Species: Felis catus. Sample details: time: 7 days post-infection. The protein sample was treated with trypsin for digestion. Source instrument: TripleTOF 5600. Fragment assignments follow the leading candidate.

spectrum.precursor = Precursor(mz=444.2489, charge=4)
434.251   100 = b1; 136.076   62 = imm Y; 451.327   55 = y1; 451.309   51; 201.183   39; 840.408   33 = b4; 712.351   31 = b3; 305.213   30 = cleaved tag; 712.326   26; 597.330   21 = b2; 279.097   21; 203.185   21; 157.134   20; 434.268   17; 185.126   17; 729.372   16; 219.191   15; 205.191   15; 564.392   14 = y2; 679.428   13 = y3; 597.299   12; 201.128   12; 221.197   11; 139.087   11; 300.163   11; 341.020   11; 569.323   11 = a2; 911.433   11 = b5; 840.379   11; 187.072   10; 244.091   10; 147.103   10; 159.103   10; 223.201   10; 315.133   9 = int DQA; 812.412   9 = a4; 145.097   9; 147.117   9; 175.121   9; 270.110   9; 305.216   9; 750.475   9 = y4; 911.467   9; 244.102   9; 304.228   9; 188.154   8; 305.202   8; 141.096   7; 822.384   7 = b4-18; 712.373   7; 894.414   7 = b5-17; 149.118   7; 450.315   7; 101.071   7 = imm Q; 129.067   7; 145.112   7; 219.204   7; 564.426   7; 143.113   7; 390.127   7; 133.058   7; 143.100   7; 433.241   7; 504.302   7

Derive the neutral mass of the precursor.
Take the m/z, subtract 1.00728, multiply what remains by 4, and you get 1772.966 Da.

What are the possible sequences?
(+304.21)-EYDQALADLK(+304.21) (confidence 99%)

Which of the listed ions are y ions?
y1, y2, y3 and y4.

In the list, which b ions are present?
b1, b2, b3, b4 and b5.